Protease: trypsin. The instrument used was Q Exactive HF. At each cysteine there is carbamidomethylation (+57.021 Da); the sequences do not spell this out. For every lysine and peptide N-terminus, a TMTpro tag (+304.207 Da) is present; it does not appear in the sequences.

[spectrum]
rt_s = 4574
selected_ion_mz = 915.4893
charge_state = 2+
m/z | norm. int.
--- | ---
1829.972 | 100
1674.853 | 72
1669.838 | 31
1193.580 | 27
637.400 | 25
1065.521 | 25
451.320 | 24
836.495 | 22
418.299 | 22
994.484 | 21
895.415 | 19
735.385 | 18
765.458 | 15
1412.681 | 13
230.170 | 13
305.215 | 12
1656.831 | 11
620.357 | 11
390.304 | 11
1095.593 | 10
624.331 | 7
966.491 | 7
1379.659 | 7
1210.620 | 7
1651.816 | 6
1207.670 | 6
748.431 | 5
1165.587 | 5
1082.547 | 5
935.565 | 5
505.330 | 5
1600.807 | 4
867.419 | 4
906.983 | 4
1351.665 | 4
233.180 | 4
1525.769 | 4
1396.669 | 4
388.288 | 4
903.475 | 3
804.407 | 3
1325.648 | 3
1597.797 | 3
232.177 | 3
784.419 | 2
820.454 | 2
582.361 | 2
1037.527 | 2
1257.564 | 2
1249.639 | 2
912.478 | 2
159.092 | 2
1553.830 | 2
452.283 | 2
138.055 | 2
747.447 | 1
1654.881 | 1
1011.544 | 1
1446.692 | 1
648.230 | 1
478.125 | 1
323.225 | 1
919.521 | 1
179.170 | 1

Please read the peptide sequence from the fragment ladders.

Neutral precursor mass: 1828.964 Da, from m/z 915.4893 at charge 2+.

In the y series, reading runs from the C-terminus and begins at water plus a proton (19.018):
y1 451.320: +432.302 = K(+304.21)
y2 637.400: +186.080 = W
y3 765.458: +128.058 = Q
y4 836.495: +71.037 = A
y5 935.565: +99.070 = V
y6 1095.593: +160.028 = C(+57.02)
y7 1210.620: +115.027 = D
y8 1325.648: +115.028 = D
y9 1412.681: +87.033 = S
Intact peptide (MH+) less the final y ion: 417.29 = L/I with the terminal +304.21

b-ion series, N-terminus onward, starting at 1.007 (a proton):
b1 418.299: +417.292 = L/I with the terminal +304.21
b2 505.330: +87.031 = S
b3 620.357: +115.027 = D
b4 735.385: +115.028 = D
b5 895.415: +160.030 = C(+57.02)
b6 994.484: +99.069 = V
b7 1065.521: +71.037 = A
b8 1193.580: +128.059 = Q
b9 1379.659: +186.079 = W
Step from the last b ion to MH+ less water: 432.30 = K(+304.21)

The spectrum is assigned to ISDDCVAQWK, calculated mass 1828.964 Da. The ladders do not distinguish L from I.

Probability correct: 99%
Matched peaks:
* 451.320 = y1
* 637.400 = y2
* 765.458 = y3
* 836.495 = y4
* 935.565 = y5
* 1095.593 = y6
* 1210.620 = y7
* 1325.648 = y8
* 1412.681 = y9
* 418.299 = b1
* 505.330 = b2
* 620.357 = b3
* 735.385 = b4
* 895.415 = b5
* 994.484 = b6
* 1065.521 = b7
* 1193.580 = b8
* 1379.659 = b9
* 747.447 = y3-H2O
* 748.431 = y3-NH3
* 390.304 = a1
* 867.419 = a5
* 966.491 = a6
* 1037.527 = a7
* 1165.587 = a8
* 1351.665 = a9
* 906.983 = prec-NH3 2+
* 1829.972 = prec
* 478.125 = internal-SDDC
* 159.092 = immonium W
* 305.215 = cleaved tag